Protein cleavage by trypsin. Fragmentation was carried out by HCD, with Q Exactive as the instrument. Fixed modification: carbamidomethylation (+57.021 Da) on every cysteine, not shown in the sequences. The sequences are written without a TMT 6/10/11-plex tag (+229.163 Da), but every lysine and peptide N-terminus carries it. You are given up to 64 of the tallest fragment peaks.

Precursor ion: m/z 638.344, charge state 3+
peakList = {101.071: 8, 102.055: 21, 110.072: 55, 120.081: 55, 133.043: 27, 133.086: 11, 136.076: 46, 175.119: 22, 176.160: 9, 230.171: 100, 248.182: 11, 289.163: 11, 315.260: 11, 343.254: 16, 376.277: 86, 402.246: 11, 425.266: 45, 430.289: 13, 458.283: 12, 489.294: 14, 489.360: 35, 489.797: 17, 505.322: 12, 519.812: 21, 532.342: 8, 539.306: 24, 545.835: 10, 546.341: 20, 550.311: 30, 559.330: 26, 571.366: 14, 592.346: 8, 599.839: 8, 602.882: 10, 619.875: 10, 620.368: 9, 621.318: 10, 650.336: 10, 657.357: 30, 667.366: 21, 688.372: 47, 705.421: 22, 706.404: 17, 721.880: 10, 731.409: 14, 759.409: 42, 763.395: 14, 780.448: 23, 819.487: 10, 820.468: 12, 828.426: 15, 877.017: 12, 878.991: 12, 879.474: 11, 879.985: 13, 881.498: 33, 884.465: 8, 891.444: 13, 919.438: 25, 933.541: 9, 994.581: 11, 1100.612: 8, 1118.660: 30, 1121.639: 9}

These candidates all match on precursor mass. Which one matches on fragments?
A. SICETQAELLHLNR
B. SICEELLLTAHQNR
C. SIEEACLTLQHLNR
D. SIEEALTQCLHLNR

C, which is SIEEACLTLQHLNR. The number of matched b and y ions is 5 for A, 3 for B, 13 for C and 8 for D.

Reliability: very strong
Matched peaks:
m/z 175.119: y1
m/z 289.163: y2
m/z 402.246: y3
m/z 539.306: y4
m/z 667.366: y5
m/z 780.448: y6
m/z 881.498: y7
m/z 994.581: y8
m/z 430.289: b2
m/z 559.330: b3
m/z 688.372: b4
m/z 759.409: b5
m/z 919.438: b6
m/z 650.336: y5-NH3
m/z 891.444: a6
m/z 101.071: immonium Q
m/z 102.055: immonium E
m/z 110.072: immonium H
m/z 133.043: immonium C(cam)
m/z 230.171: intact tag